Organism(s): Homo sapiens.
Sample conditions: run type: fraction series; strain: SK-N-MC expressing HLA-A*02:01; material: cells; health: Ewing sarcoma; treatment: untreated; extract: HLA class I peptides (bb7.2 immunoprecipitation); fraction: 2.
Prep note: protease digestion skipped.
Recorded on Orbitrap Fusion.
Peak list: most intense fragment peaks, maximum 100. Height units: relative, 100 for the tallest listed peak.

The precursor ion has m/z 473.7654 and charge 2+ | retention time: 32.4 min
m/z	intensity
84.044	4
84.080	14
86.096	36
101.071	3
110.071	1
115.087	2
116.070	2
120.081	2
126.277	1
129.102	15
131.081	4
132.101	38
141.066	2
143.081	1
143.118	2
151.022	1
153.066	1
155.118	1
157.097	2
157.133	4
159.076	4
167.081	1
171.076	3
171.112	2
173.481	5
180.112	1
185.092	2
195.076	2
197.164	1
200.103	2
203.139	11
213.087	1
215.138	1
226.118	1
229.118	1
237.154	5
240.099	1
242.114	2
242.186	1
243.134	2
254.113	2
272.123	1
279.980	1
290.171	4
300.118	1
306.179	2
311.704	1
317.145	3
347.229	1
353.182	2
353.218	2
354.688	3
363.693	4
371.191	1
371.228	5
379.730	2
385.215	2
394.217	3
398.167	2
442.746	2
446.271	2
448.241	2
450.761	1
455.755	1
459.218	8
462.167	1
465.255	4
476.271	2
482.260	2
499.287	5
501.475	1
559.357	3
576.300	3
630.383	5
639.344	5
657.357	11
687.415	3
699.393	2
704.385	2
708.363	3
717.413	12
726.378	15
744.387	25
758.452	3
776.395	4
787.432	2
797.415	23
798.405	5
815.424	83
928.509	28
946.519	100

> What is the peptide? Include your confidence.
KLEQGTSAL
Conf.: high
Alternative assignments: none

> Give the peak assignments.
84.04 imm. E-H2O, 84.08 imm. K-NH3, 86.10 imm. L/I, 101.07 imm. Q, 131.08 internal GT-CO, 132.10 y_1, 141.07 internal GT-H2O, 159.08 internal GT, 203.14 y_2, 215.14 internal LE-CO, 242.19 b_2, 243.13 internal LE, 290.17 y_3, 317.15 internal GTSA, 353.18 internal LEQ-H2O, 353.22 b_3-H2O, 363.69 b_7-H2O^2+, 371.19 internal LEQ, 371.23 b_3, 448.24 y_5, 482.26 b_4-NH3, 499.29 b_4, 576.30 y_6, 639.34 b_6-H2O, 657.36 b_6, 726.38 b_7-H2O, 744.39 b_7, 787.43 a_8, 797.42 b_8-H2O, 798.41 b_8-NH3, 815.42 b_8, 946.52 parent

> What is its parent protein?
MAP7 domain-containing protein 3 (MAP7D3, Q8IWC1), residues 188 to 196.

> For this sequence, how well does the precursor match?
From the calculated m/z, 473.7638, an error of +3.3 ppm follows.